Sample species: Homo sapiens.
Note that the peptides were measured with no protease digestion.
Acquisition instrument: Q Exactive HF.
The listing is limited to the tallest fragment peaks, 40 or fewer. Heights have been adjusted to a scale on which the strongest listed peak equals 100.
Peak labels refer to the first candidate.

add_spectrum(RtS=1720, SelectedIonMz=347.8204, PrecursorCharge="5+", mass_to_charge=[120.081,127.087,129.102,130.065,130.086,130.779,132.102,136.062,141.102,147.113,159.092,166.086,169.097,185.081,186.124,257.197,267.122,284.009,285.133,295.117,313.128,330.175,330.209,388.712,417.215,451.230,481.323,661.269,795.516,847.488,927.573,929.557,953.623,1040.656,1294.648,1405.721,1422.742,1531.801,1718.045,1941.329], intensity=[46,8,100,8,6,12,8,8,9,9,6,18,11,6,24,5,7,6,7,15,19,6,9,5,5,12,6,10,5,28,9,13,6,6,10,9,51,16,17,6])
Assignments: y1 +K at 147.113, y1-H2O at 129.102, y1-NH3 at 130.086, y2-H2O at 257.197, b7-H2O at 927.573, immonium F at 120.081, immonium W at 159.092
Call: KNWLKKFASKTKKK (confidence 0.60)